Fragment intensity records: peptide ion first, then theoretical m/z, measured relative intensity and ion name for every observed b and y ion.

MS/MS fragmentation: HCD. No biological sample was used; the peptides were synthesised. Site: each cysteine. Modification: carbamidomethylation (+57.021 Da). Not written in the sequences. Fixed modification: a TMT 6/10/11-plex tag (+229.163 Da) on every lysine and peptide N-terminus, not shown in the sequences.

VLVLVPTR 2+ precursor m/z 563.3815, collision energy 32
175.119 67 y1
276.167 2 y2
329.239 69 b1
373.219 25 y3
442.323 39 b2
472.288 13 y4
541.391 67 b3
585.372 30 y5
654.475 85 b4
684.440 34 y6
753.544 100 b5
797.524 92 y7
850.596 1 b6
951.644 15 b7

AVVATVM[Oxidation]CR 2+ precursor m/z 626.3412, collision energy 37
175.119 47 y1
301.207 83 b1
335.150 19 y2
400.276 74 b2
499.344 65 b3
570.381 76 b4
671.429 100 b5
682.301 4 y5
753.338 7 y6
770.497 38 b6
852.407 8 y7
917.533 6 b7
951.475 6 y8

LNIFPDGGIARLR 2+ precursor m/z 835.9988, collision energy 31
175.119 18 y1
288.203 5 y2
343.254 25 b1
371.738 4 y7(2+)
457.297 12 b2
570.381 19 b3
664.875 5 y12(2+)
717.450 23 b4
742.468 98 y7
748.943 12 b12(2+)
929.529 100 b6
954.548 15 y9
1101.616 8 y10
1328.743 11 y12

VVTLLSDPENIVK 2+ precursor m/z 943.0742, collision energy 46
329.239 100 b1
376.276 44 y1
428.307 55 b2
475.344 23 y2
529.355 56 b3
588.428 5 y3
642.439 23 b4
702.471 4 y4
755.523 8 b5
831.514 1 y5
842.555 2 b6
928.567 8 y6
957.582 10 b7

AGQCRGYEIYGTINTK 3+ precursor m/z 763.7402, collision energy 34
301.207 21 b1
358.229 6 b2
376.276 56 y1
401.713 26 b5(2+)
430.224 6 b6(2+)
477.323 48 y2
486.287 11 b3
511.756 7 b7(2+)
576.277 82 b8(2+)
591.366 100 y3
632.819 31 b9(2+)
646.318 8 b4
704.450 32 y4
714.351 24 b10(2+)
793.385 30 b12(2+)
802.419 2 b5
805.498 16 y5
849.927 9 b13(2+)
862.520 41 y6
906.949 9 b14(2+)
966.496 7 y14(2+)
995.007 5 y15(2+)
1025.583 22 y7
1138.667 5 y8
1151.547 8 b8
1264.631 4 b9

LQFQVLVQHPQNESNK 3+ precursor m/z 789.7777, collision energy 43
343.254 23 b1
376.276 33 y1
471.313 48 b2
490.319 17 y2
577.351 35 y3
618.381 39 b3
706.393 13 y4
746.440 100 b4
820.436 24 y5
845.508 87 b5
948.495 10 y6
958.592 57 b6
1045.548 41 y7
1057.661 24 b7
1185.719 11 b8

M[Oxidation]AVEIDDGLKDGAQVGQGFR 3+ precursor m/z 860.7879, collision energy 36
175.119 23 y1
322.187 3 y2
377.206 11 b1
379.209 8 y3
448.243 6 b2
507.267 3 y4
547.311 3 b3
564.289 13 y5
663.357 8 y6
676.354 7 b4
696.383 10 y11(2+)
752.925 4 y12(2+)
773.931 4 b10(2+)
781.436 100 y13(2+)
789.438 2 b5
791.416 6 y7
831.445 8 b11(2+)
838.950 34 y14(2+)
862.453 3 y8
895.474 2 b13(2+)
896.463 6 y15(2+)
904.465 5 b6
919.474 67 y9
953.005 9 y16(2+)
959.503 3 b14(2+)
1009.037 3 b15(2+)
1017.526 8 y17(2+)
1019.492 7 b7
1034.501 13 y10
1037.548 1 b16(2+)
1067.061 7 y18(2+)
1076.513 1 b8
1101.578 5 b17(2+)
1102.579 16 y19(2+)
1130.088 2 b18(2+)
1189.597 1 b9
1203.622 2 b19(2+)
1391.759 3 y11
1561.865 2 y13

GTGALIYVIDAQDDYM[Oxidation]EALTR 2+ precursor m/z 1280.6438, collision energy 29
175.119 18 y1
276.167 4 y2
287.192 8 b1
388.239 13 b2
389.251 6 y3
445.261 3 b3
460.288 20 y4
516.298 35 b4
589.330 7 y5
629.382 78 b5
736.366 4 y6
742.466 100 b6
899.429 34 y7
905.529 72 b7
1004.598 65 b8
1014.456 26 y8
1117.682 38 b9
1129.483 8 y9
1232.709 88 b10
1257.542 6 y10
1303.746 12 b11
1328.579 58 y11
1431.804 9 b12
1443.606 24 y12
1546.831 25 b13
1556.690 20 y13
1655.758 13 y14
1661.858 25 b14
1818.821 18 y15
1931.906 6 y16